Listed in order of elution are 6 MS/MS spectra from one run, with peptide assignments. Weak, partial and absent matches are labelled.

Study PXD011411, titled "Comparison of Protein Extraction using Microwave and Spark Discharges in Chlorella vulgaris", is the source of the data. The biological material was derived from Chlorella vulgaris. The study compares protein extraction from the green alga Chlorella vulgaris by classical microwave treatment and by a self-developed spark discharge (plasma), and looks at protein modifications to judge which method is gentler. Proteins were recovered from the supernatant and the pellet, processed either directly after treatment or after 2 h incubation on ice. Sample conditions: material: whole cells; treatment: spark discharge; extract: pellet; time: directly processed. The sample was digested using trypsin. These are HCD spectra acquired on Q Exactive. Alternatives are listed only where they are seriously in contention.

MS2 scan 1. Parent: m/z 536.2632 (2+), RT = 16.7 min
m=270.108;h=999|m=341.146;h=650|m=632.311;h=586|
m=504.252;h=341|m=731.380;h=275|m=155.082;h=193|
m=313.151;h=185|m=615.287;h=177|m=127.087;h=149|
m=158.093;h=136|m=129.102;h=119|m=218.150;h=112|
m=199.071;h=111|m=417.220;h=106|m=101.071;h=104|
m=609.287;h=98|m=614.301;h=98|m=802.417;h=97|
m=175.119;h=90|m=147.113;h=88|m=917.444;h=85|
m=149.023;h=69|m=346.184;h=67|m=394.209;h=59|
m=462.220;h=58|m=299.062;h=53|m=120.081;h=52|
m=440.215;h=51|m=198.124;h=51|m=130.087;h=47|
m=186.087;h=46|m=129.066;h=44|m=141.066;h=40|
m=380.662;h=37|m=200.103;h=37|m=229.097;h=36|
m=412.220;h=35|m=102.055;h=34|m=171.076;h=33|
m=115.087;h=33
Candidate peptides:
1. [Delta:H(2)C(2)]-AGDAVQSAGNR: probable, 90%
Modifications: an acetaldehyde adduct on the N-terminus
Cleavages seen: 8 of 10
Fragment assignments:
* 270.108 = b3+
* 341.146 = b4+
* 632.311 = y6+
* 504.252 = y5+
* 731.380 = y7+
* 155.082 = b2+
* 313.151 = a4+
* 615.287 = y6-NH3+
* 127.087 = a2+
* 158.093 = y1-NH3+
* 417.220 = y4+
* 101.071 = Imm-Q
* 614.301 = y6-H2O+
* 802.417 = y8+
* 175.119 = y1+
* 917.444 = y9+
* 346.184 = y3+
* 440.215 = b5+
* 129.066 = internal-AG
* 412.220 = a5+

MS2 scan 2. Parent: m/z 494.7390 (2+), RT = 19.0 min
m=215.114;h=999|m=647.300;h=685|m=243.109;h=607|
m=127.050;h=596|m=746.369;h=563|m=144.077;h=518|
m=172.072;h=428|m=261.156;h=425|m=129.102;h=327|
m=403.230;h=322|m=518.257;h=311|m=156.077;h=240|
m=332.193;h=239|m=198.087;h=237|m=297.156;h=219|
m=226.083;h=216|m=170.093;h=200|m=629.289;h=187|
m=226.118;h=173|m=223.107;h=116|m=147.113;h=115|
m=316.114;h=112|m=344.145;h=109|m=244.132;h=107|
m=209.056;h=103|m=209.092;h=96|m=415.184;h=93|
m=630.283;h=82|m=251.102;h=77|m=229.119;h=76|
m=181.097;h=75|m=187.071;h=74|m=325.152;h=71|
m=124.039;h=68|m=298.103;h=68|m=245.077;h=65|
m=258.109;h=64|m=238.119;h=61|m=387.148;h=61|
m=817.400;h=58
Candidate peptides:
1. [Carbamidomethyl]-NAVEDAANK: probable, 85%
Modifications: carbamidomethylation on the N-terminus
Cleavages seen: 8 of 8
Fragment assignments:
* 215.114 = a2+
* 647.300 = y6+
* 243.109 = b2+
* 746.369 = y7+
* 144.077 = a1+
* 172.072 = b1+
* 261.156 = y2+
* 129.102 = y1-H2O+
* 403.230 = y4+
* 518.257 = y5+
* 332.193 = y3+
* 226.083 = b2-NH3+
* 629.289 = y6-H2O+
* 147.113 = y1+
* 316.114 = internal-EDA
* 344.145 = internal-VED
* 244.132 = y2-NH3+
* 415.184 = internal-AVED
* 229.119 = internal-VE
* 187.071 = internal-DA
* 325.152 = b3-NH3+
* 298.103 = internal-EDA-H2O
* 245.077 = internal-ED
* 258.109 = internal-DAA
* 817.400 = y8+

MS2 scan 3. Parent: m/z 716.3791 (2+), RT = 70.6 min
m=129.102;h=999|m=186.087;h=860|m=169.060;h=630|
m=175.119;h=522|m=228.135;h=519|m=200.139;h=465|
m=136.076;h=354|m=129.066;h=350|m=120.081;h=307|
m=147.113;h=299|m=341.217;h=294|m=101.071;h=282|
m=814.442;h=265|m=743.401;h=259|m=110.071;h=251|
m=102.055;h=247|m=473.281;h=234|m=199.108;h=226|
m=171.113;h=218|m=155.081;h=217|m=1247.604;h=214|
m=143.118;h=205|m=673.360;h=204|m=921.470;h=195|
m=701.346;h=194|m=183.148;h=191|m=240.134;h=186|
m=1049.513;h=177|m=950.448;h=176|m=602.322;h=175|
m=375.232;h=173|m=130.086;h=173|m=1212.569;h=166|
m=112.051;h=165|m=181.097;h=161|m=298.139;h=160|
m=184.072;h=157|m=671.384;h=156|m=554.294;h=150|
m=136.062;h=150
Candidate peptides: none found

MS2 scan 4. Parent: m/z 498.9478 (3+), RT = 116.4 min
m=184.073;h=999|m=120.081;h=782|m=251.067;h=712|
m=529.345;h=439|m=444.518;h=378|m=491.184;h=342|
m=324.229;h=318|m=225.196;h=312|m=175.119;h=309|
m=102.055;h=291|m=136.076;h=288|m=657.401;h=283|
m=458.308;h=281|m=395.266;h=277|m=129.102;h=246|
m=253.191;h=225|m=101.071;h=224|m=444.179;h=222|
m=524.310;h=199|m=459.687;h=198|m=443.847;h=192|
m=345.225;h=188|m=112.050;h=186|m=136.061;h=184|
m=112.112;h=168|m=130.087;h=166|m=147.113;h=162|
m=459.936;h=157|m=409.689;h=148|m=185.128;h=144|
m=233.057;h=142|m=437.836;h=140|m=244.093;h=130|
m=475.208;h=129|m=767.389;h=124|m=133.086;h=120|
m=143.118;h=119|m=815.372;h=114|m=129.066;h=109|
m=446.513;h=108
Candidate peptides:
1. [Delta:H(2)C(2)]-LLAAEQDAQAIVAR: probable, 90%
Modifications: an acetaldehyde adduct on the N-terminus
Cleavages seen: 10 of 13
Fragment assignments:
* 529.345 = y5+
* 324.229 = b3+
* 225.196 = a2+
* 175.119 = y1+
* 102.055 = Imm-E
* 657.401 = y6+
* 458.308 = y4+
* 395.266 = b4+
* 253.191 = b2+
* 101.071 = Imm-Q
* 524.310 = b5+
* 345.225 = y3+
* 112.112 = a1+
* 767.389 = b7+

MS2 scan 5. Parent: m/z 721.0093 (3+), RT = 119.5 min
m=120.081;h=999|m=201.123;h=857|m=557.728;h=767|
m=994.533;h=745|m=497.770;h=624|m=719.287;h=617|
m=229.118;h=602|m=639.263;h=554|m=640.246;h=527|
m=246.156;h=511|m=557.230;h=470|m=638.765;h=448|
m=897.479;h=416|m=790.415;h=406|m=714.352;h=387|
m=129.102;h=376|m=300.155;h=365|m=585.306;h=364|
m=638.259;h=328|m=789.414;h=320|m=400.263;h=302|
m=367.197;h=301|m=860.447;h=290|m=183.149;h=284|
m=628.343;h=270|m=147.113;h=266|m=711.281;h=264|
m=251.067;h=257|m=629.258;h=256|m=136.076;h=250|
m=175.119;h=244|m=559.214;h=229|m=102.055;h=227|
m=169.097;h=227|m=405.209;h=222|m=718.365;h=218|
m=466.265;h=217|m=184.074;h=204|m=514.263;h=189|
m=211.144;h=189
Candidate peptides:
1. DLGGADDIESANAAAAEALSGGGK via the M+1 peak: probable, 90%
Modifications: none
Cleavages seen: 6 of 23
Fragment assignments:
* 201.123 = a2+
* 229.118 = b2+
* 790.415 = y9+ iso1
* 129.102 = y1-H2O+
* 789.414 = y9+
* 860.447 = y10+
* 147.113 = y1+
* 102.055 = Imm-E
* 405.209 = y5+
* 718.365 = y8+

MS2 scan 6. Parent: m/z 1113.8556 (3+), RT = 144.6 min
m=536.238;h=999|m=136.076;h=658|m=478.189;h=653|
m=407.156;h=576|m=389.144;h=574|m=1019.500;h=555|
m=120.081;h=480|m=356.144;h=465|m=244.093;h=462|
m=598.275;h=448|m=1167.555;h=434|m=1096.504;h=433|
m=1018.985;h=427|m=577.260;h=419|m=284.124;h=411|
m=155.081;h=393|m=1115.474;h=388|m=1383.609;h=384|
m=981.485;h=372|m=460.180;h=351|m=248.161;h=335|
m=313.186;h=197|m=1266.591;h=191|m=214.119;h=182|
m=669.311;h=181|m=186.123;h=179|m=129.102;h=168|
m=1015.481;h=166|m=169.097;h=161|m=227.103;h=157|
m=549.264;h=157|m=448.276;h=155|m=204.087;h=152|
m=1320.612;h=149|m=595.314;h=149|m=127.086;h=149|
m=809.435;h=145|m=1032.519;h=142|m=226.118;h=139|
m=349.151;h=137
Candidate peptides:
1. ENYAVPEELEAGPPAGFALSEADGDTLM[Oxidation]SLTK via the M+1 peak: probable, 90%
Modifications: oxidation on M28
Cleavages seen: 13 of 31
Fragment assignments:
* 136.076 = Imm-Y
* 478.189 = b4+
* 407.156 = b3+
* 389.144 = b3-H2O+
* 120.081 = Imm-F
* 356.144 = internal-PEE
* 244.093 = b2+
* 1167.555 = y11+
* 1096.504 = y10+
* 1018.985 = y20++
* 577.260 = b5+
* 155.081 = internal-GP
* 1383.609 = y13+
* 981.485 = y9+
* 460.180 = b4-H2O+
* 248.161 = y2+
* 669.311 = internal-PEELEA
* 129.102 = y1-H2O+
* 169.097 = internal-PA
* 227.103 = internal-PE
* 549.264 = a5+
* 448.276 = y4+
* 595.314 = y5+
* 127.086 = internal-GP-CO
* 809.435 = y7+
* 1032.519 = y10-CH4SO+
* 226.118 = internal-AGP
* 349.151 = internal-NYA